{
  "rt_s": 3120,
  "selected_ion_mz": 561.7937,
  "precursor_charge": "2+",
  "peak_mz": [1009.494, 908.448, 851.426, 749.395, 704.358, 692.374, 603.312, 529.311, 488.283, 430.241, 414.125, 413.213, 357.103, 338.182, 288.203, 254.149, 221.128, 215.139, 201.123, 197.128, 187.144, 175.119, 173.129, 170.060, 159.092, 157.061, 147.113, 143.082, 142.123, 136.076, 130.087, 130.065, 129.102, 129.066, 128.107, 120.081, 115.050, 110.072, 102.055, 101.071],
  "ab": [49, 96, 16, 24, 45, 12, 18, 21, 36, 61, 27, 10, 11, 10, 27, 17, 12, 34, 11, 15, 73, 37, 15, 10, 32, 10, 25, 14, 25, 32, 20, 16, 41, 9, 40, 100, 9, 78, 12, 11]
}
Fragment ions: 120.081 = F immonium, 908.448 = y8, 187.144 = a2, 1009.494 = y9, 704.358 = y6, 175.119 = y1, 488.283 = y4, 215.139 = b2, 288.203 = y2, 603.312 = y5, 254.149 = b3-H2O, 851.426 = y7, 197.128 = b2-H2O, 102.055 = E immonium
Plausible peptides:
1. ITGFTDAELR | 99%
Error: +1.0 ppm
Matched intensity: 50%

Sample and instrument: Sample organism: Drosophila melanogaster. Proteins were subjected to digestion with trypsin. Fragmentation: HCD; instrument: Q Exactive.